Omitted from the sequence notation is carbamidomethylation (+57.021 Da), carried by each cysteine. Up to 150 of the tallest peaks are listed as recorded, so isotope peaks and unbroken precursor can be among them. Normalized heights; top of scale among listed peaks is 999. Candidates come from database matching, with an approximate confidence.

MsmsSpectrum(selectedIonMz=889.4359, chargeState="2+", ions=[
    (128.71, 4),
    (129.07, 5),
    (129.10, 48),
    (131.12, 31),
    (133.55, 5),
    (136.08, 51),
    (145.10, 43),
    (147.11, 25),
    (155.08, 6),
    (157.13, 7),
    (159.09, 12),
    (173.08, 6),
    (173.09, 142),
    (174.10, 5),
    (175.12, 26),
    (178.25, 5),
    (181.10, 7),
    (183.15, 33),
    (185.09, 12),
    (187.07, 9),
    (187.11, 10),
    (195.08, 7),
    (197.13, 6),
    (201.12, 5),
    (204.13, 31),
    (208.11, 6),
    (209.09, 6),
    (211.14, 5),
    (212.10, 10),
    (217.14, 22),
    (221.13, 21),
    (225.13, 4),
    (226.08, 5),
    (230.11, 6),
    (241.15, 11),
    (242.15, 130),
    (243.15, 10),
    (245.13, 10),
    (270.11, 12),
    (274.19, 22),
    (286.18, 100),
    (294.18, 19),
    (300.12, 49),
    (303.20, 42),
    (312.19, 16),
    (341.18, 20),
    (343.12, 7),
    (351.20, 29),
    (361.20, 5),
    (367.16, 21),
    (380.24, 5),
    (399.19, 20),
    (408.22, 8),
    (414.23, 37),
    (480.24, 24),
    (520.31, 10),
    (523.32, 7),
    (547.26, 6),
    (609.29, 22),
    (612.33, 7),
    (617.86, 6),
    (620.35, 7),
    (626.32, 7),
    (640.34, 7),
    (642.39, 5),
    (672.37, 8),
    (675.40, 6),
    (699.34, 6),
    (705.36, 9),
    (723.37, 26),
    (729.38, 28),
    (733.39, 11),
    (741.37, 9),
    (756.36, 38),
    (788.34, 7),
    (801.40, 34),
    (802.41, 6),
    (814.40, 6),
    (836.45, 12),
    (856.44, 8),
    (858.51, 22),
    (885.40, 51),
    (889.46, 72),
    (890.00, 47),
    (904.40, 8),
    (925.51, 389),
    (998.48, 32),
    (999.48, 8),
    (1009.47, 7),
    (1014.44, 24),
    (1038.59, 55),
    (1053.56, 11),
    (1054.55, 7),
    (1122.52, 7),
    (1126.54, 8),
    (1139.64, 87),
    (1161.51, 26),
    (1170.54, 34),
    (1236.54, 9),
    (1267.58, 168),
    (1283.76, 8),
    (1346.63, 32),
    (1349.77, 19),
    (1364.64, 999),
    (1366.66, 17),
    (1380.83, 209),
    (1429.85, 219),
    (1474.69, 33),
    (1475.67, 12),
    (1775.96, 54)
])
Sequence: TALQPPGDIEFEEFGK
ID confidence: 0.99
Also possible: none in contention
Mods: none
Molecular formula: C81H120N18O27
Backbone bonds with an ion: 13 of 15
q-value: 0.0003
Protein: Uncharacterized protein (NEMVEDRAFT_v1g160673, A7RMS6)
Protein's organism: Nematostella vectensis
Labelled peaks: [(129.10, "y1-H2O+"), (145.10, "a2+"), (147.11, "y1+"), (155.08, "b2-H2O+"), (173.09, "b2+"), (174.10, "b2+ 13C"), (187.11, "y2-NH3+"), (204.13, "y2+"), (242.15, "internal-LQ"), (243.15, "internal-LQ 13C"), (270.11, "internal-PGD"), (286.18, "b3+"), (351.20, "y3+"), (367.16, "internal-PPGD"), (414.23, "b4+"), (480.24, "y4+"), (609.29, "y5+"), (756.36, "y6+"), (885.40, "y7+"), (998.48, "y8+"), (1170.54, "y10+"), (1267.58, "y11+"), (1346.63, "y12-H2O+"), (1364.64, "y12+"), (1474.69, "y13-H2O+"), (1475.67, "y13-NH3+")]

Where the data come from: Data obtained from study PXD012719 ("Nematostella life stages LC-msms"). The sample was sourced from Nematostella vectensis. Protease for the digest: trypsin. The instrument was Q Exactive. Multiply charged fragments may be listed at their singly charged m/z, since the data were charge-deconvoluted.